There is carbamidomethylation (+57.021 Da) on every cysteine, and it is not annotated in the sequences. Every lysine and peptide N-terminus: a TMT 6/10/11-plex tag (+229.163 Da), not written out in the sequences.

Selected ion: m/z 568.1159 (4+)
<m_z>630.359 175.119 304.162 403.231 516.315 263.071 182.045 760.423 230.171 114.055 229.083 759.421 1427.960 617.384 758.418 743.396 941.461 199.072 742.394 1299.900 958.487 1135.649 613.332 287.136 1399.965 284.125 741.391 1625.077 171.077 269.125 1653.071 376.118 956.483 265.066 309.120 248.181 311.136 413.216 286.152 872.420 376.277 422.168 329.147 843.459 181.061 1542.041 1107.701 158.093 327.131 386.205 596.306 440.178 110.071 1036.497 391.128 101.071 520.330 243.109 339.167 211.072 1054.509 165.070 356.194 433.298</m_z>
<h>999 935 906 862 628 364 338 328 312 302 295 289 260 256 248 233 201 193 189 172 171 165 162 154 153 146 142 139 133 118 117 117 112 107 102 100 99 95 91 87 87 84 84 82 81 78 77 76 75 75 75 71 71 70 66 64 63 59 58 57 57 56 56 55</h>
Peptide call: KIIKEQPQPSGK (0.90)
Chemical formula: C92[13C]16H185N21[15N]4O26
Cleavages seen: 6 of 11
Source protein: Proliferation marker protein Ki-67 (MKI67, P46013)
Location: 549-560
Measured neutral mass: 2268.434 Da
Matched peaks:
101.071: Q immonium
230.171: tag ion
376.277: y1
433.298: y2
520.330: y3
617.384: y4
1299.900: b5
1399.965: a6
1427.960: b6
1625.077: a8
1653.071: b8

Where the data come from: Sample organism: Homo sapiens. Digestion of the proteins employed trypsin. Acquisition instrument: Q Exactive HF-X. Charge deconvolution was applied to those fragments whose charge was readable.